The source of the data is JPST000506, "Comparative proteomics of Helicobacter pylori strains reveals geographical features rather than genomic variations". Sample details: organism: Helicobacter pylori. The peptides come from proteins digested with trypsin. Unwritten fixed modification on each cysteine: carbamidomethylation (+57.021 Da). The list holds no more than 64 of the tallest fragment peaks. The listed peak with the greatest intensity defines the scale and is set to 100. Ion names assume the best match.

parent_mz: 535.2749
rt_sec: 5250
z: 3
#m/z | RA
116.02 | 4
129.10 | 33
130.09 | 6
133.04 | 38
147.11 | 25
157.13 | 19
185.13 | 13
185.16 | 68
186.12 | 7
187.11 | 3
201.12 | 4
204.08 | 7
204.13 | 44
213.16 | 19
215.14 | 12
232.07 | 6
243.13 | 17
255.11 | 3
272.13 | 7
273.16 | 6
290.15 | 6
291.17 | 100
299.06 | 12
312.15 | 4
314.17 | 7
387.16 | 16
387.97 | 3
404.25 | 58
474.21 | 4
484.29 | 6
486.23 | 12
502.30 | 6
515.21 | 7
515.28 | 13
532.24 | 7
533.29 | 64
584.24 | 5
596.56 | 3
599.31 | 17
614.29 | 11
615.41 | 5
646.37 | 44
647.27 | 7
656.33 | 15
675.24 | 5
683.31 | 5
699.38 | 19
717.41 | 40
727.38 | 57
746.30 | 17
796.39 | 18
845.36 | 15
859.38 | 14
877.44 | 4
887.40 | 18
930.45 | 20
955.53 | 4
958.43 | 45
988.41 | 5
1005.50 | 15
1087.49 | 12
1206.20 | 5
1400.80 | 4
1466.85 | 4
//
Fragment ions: 147.11 y1 +K; 204.13 y2 +G; 291.17 y3 +S; 404.25 y4 +I; 533.29 y5 +E; 646.37 y6 +I; 717.41 y7 +A; 877.44 y8 +C; 1005.50 y10 +GA; 213.16 b2 +IV; 484.29 b4 +DR; 599.31 b5 +N(deam); 656.33 b6 +G; 727.38 b7 +A; 887.40 b8 +C; 958.43 b9 +A; 129.10 y1-H2O; 130.09 y1-NH3; 186.12 y2-H2O; 187.11 y2-NH3; 273.16 y3-H2O; 515.28 y5-H2O; 185.16 a2; 699.38 a7; 930.45 a9; 157.13 int AI-CO; 185.13 int AI; 201.12 int IS; 204.08 int AC-CO; 215.14 int IE-CO; 232.07 int AC; 243.13 int IE; 272.13 int DR; 314.17 int AIE; 387.16 int DRN(deam); 486.23 int VDRN(deam); 133.04 Imm-C(cam)
Best hit: IVDRN(deam)GACAIEISGK 99%
Mods: deamidation on N5
Formula: C66H114N20O24S
Error: -0.4 ppm
Share of listed intensity explained: 82%
Cleavages seen: 12 of 14
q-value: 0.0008
Protein: Chaperone protein DnaK (dnaK, P55994)
Position in protein: 93-107
Protein's organism: Helicobacter pylori
Precursor neutral mass: 1602.803 Da